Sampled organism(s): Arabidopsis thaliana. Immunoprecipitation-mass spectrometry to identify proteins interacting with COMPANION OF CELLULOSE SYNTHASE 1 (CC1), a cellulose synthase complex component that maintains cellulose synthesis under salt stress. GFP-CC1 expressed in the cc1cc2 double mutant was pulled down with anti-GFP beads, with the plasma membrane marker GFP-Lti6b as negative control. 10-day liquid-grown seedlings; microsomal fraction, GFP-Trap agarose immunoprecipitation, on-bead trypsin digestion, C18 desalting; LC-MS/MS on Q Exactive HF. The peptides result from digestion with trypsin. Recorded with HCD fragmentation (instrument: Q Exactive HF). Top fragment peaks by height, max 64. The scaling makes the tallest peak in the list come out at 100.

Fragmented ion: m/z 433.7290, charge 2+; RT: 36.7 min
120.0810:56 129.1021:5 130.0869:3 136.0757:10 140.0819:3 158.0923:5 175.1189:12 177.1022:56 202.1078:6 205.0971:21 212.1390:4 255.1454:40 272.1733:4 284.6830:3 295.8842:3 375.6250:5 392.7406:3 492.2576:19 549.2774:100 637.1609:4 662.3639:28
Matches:
  GFIGGYPR	99%
Modifications: none
Mass error: -1.4 ppm
Share of listed intensity explained: 90%
Bonds covered: 5 of 7
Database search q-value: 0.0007
Observed mass: 865.443 Da
Order not shown by the fragments: G1-F2, G5-Y6
Identified fragments: 120.0810: imm. F; 136.0757: imm. Y; 158.0923: y1-NH3; 175.1189: y1; 177.1022: a2; 205.0971: b2; 255.1454: y2-NH3; 272.1733: y2; 492.2576: y4; 549.2774: y5; 662.3639: y6